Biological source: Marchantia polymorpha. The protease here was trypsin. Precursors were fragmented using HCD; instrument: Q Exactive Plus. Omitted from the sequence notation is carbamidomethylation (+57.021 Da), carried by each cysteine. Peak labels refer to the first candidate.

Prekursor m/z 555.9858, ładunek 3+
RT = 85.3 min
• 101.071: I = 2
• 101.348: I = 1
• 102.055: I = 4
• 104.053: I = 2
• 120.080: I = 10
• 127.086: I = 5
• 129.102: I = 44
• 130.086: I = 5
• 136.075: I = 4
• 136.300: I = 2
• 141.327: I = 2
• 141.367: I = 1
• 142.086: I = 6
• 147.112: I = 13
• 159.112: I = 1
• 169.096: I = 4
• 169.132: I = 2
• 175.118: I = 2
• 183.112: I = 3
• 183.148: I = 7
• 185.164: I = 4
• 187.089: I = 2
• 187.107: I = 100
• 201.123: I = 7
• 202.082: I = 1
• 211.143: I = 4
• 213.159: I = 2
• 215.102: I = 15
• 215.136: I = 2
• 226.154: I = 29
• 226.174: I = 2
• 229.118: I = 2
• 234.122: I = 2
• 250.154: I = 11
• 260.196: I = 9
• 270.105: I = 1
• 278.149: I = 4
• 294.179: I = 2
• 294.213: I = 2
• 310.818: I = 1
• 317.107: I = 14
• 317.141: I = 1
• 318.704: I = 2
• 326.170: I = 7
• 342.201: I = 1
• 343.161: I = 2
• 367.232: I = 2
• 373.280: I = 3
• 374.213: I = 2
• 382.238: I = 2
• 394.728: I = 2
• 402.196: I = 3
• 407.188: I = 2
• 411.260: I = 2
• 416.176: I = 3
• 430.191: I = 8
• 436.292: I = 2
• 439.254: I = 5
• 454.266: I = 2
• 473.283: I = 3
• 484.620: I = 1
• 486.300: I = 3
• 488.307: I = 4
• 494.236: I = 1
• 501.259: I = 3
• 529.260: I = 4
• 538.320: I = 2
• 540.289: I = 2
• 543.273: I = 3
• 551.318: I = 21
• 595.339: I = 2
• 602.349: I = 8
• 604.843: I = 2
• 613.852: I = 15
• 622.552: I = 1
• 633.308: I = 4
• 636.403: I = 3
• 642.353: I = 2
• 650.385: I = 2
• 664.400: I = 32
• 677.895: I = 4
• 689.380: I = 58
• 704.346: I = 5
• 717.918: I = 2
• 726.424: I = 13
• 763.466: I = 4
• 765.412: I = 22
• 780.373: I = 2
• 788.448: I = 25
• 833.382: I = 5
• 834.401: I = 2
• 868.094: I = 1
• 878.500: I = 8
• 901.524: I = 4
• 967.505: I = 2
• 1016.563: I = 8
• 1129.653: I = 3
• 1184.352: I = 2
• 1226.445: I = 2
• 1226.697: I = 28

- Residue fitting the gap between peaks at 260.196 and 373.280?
  Peak-to-peak difference 113.084; matches leucine or isoleucine (L/I), residue mass 113.084.

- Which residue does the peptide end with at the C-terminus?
  K (lysine).

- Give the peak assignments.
  y1 +K 147.112, y2 +I 260.196, y3 +I 373.280, y4 +D 488.307, y5 +N 602.349, y6 +S 689.380, y7 +V 788.448, y7++ 394.728, y9 +DI 1016.563, y10 +L 1129.653, y11 +P 1226.697, y11++ 613.852, y12++ +K 677.895, y13++ +P 726.424, y13+++ 484.620, b2 +DV 215.102, b6 650.385, b7 +D 765.412, b8 +I 878.500, y1-H2O 129.102, y1-NH3 130.086, y11-H2O++ 604.843, y13-NH3++ 717.918, a2 187.107, PL-CO internal 183.148, IV-CO internal 185.164, LD-CO internal 201.123, SN internal 202.082, PL internal 211.143, IV internal 213.159, PK internal 226.154, LD internal 229.118, SND internal 317.107, PLD internal 326.170, LDI internal 342.201, NDI internal 343.161, VSND internal 416.176, SNDI internal 430.191, PKPL internal 436.292, PLDI internal 439.254, KPLD internal 454.266, PLDIV internal 538.320, PKPLD internal 551.318, PKPLDI internal 664.400

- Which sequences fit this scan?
  DVPKPLDIVSNDIIK
Chance of being right: 99%
Alternatives: none found